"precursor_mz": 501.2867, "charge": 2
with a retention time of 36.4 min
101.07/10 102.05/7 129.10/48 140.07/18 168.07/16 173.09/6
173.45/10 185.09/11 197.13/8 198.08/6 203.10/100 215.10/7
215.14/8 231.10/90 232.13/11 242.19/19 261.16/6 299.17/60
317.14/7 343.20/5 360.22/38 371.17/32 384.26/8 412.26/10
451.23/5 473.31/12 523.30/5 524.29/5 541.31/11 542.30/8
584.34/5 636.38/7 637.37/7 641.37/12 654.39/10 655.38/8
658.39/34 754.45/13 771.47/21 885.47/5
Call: TEIGQIKNV (prob. 99%)
Calculated monoisotopic mass: 1000.5553 Da
Mass error: +3.5 ppm
Matched intensity: 64%
Bonds covered: 5 of 8
Precursor neutral mass: 1000.559 Da
Order taken from the database: T1-E2, G4-Q5, N8-V9
Explained peaks: y(2) at 232.13 | y(3) at 360.22 | y(4) at 473.31 | y(6) at 658.39 | y(7) at 771.47 | b(2) at 231.10 | y(2)-NH3 at 215.10 | y(3)-NH3 at 343.20 | y(5)-NH3 at 584.34 | y(6)-NH3 at 641.37 | y(7)-NH3 at 754.45 | a(2) at 203.10 | IK internal at 242.19 | IGQ internal at 299.17 | IGQI internal at 412.26 | imm. Q at 101.07 | imm. E at 102.05

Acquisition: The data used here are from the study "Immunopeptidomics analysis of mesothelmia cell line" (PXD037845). The sample was sourced from Homo sapiens. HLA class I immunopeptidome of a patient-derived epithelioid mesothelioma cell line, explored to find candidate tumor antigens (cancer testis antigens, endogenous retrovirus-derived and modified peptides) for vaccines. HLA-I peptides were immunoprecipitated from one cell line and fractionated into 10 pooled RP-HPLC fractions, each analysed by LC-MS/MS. Take into account that no protease digestion was applied to these peptides. Data were collected on Orbitrap Fusion.